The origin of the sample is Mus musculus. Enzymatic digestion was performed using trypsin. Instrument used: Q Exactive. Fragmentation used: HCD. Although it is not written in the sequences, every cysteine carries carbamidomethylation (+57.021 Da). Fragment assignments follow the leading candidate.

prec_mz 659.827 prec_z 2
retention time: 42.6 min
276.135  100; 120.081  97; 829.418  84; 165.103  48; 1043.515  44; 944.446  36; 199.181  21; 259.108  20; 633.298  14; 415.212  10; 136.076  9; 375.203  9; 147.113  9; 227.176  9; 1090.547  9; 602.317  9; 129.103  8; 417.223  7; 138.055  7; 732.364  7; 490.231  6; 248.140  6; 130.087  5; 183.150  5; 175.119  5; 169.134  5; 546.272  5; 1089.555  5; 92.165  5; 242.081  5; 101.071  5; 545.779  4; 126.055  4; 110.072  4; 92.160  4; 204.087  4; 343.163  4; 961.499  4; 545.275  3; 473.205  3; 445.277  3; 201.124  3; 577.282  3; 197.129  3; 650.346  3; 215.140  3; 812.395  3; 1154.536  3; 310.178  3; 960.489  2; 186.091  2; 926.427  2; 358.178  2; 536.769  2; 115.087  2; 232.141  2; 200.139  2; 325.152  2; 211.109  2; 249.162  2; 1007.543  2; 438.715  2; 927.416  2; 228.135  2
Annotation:
- y1, 175.119
- y2, 232.141
- y4, 417.223
- y6, 633.298
- y7, 732.364
- y8, 829.418
- y8++, 415.212
- y9, 944.446
- y10, 1043.515
- b2, 276.135
- b3, 375.203
- b4, 490.231
- y8-NH3, 812.395
- y9-H2O, 926.427
- y9-NH3, 927.416
- y11-NH3, 1154.536
- y11-H2O++, 577.282
- b2-NH3, 259.108
- b3-NH3, 358.178
- b4-NH3, 473.205
- a2, 248.140
- internal PV-CO, 169.134
- internal PV, 197.129
- internal QV-CO, 200.139
- internal QV, 228.135
- internal QVD, 343.163
- immonium Q, 101.071
- immonium F, 120.081
First choice: FQVDPVSENAGR (confidence 0.99)
PTMs: none
Formula: C56H87N17O20
Species: Mus musculus